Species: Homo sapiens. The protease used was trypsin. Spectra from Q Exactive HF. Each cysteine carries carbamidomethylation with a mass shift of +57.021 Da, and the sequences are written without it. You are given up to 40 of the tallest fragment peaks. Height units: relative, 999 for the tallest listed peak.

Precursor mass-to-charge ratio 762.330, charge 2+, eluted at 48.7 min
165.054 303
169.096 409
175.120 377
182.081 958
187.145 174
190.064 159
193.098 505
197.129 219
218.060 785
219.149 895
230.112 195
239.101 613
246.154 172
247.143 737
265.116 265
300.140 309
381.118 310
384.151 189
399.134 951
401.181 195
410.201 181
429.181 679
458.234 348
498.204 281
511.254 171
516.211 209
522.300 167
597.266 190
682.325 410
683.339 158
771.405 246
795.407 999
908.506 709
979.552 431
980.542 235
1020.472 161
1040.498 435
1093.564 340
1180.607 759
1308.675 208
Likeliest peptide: FVYTPAMESVCGY
Confidence in the match: 0.99
Close rivals: none in contention
Monoisotopic mass: 1522.6472 Da; Matched intensity: 35%; Bond coverage: 7 of 12; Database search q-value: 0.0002; From protein: Metalloproteinase inhibitor 1 (TIMP1, P01033); Cleavage: one end was not made by the enzyme
Interpreted peaks: {"y1": 182.08, "y2": 239.10, "y3": 399.13, "y4": 498.20, "b2": 247.14, "b3": 410.20, "b4": 511.25, "a2": 219.15, "PAME internal": 429.18, "PAMES internal": 516.21}